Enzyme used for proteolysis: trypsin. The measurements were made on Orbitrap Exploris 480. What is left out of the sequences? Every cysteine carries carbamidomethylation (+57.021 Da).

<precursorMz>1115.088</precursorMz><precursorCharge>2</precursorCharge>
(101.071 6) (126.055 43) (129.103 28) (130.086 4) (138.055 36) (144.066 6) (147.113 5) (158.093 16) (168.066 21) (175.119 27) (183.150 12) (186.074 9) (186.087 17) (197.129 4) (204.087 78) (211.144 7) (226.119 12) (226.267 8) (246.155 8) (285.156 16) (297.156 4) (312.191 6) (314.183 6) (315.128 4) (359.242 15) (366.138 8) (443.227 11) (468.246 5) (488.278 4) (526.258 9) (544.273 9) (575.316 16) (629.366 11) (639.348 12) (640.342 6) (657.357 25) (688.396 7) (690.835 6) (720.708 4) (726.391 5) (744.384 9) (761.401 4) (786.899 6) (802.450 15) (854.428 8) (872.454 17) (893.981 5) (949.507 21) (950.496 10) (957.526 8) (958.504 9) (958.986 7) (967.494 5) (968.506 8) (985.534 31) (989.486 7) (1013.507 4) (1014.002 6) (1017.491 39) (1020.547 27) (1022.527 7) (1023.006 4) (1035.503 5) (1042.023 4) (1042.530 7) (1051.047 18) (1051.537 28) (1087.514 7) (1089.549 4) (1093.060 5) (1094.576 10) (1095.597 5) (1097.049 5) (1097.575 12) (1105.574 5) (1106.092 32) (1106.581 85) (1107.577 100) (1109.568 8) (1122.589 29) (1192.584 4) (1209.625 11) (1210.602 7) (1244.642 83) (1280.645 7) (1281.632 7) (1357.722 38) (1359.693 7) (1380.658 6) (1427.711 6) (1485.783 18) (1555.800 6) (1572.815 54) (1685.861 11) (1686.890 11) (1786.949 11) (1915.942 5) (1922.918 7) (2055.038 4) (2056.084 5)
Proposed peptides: {"KGQETISQLHSAFNLSELAR": "high, 99%"}
PTMs: none
Chemical formula: C96H157N29O32
Backbone bonds with an ion: 19 of 19
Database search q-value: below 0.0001
Observed mass: 2228.161 Da
Order not shown by the fragments: none
Annotation:
175.119  y1
246.155  y2
359.242  y3
488.278  y4
575.316  y5
688.396  y6
802.450  y7
949.507  y8
1020.547  y9
1107.577  y10
1244.642  y11
1357.722  y12
1485.783  y13
1572.815  y14
786.899  y14^2+
1786.949  y16
893.981  y16^2+
958.504  y17^2+
1022.527  y18^2+
1051.047  y19^2+
314.183  b3
443.227  b4
544.273  b5
657.357  b6
744.384  b7
872.454  b8
985.534  b9
1122.589  b10
1209.625  b11
1280.645  b12
1427.711  b13
2055.038  b19
158.093  y1-17
1089.549  y10-18
1555.800  y14-17
1013.507  y18-18^2+
1014.002  y18-17^2+
1042.023  y19-18^2+
1042.530  y19-17^2+
297.156  b3-17
526.258  b5-18
639.348  b6-18
640.342  b6-17
726.391  b7-18
854.428  b8-18
968.506  b9-17
1105.574  b10-17
1192.584  b11-17
629.366  a6
1106.092  p-18^2+
1106.581  p-17^2+
186.087  internal-GQ
315.128  internal-GQE
101.071  imm. Q